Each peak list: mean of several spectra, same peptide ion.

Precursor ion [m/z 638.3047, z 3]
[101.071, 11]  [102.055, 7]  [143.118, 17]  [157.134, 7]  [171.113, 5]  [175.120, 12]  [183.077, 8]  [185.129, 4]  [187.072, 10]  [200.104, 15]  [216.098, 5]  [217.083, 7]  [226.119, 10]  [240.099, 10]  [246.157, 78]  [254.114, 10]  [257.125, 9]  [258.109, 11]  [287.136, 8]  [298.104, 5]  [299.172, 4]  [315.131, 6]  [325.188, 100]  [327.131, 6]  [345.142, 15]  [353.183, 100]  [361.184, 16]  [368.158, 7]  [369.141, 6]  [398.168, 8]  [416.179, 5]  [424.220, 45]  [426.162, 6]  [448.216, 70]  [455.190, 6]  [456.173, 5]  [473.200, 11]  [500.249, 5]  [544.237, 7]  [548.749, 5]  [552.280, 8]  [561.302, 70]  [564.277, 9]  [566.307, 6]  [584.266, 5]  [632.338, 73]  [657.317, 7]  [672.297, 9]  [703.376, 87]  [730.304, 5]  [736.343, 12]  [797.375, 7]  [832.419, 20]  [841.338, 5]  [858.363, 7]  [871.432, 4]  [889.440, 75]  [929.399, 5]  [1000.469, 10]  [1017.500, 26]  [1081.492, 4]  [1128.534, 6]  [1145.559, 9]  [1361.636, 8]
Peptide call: E[-18.0106]AAVAQSEQQGEAALSDAR (confidence 0.99)
Monoisotopic mass: 1911.8922 Da
Matched intensity: 91%
Backbone bonds with an ion: 16 of 18
Order not shown by the fragments: E1-A2, S7-E8
Explained peaks: y1 at 175.120, y2 at 246.157, y3 at 361.184, y4 at 448.216, y5 at 561.302, y6 at 632.338, y7 at 703.376, y8 at 832.419, y9 at 889.440, y10 at 1017.500, y11 at 1145.559, y13 at 1361.636, b2 at 183.077, b3 at 254.114, b4 at 353.183, b5 at 424.220, b6 at 552.280, b11 at 1081.492, y4-NH3++ at 216.098, y9-H2O at 871.432, y10-NH3 at 1000.469, y10-H2O++ at 500.249, y11-NH3 at 1128.534, y11-H2O++ at 564.277, y14-H2O++ at 736.343, a3 at 226.119, a4 at 325.188, int. AV-CO at 143.118, int. AL-CO at 157.134, int. AV at 171.113, int. AL at 185.129, int. GE at 187.072, int. AQ at 200.104, int. SE at 217.083, int. EQ-H2O at 240.099, int. QQ at 257.125, int. EQ at 258.109, int. AQS at 287.136, int. VAQ at 299.172, int. QGE at 315.131, int. QSE-H2O at 327.131, int. QSE at 345.142, int. AQSE at 416.179, int. QSEQ at 473.200, imm. Q at 101.071, imm. E at 102.055

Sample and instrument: Sample origin: Homo sapiens. Precursors were fragmented using HCD.